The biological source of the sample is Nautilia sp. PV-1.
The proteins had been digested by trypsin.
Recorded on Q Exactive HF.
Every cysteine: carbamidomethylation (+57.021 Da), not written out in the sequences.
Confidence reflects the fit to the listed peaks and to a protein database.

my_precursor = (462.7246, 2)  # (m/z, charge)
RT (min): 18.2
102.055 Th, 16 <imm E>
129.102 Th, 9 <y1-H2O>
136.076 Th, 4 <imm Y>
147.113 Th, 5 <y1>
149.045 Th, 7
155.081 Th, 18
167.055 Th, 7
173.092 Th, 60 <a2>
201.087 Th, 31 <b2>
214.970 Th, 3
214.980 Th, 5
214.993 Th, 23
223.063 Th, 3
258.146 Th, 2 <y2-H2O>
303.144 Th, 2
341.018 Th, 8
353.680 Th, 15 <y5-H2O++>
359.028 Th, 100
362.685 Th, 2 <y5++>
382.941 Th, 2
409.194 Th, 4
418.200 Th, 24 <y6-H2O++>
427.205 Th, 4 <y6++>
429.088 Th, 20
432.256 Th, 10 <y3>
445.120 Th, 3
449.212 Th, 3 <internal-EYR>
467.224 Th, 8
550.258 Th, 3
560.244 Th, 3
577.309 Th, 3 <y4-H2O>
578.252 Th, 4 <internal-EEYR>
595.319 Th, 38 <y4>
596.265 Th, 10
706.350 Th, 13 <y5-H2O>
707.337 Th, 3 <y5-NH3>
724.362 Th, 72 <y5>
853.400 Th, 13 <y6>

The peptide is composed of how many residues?
Peptide length = 7 residues.

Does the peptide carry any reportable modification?
Negative.

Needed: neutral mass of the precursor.
Multiplying (m/z − 1.00728) by 2 gives a neutral mass of 923.435 Da.

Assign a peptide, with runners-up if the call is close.
AEEYREK, secure, 98%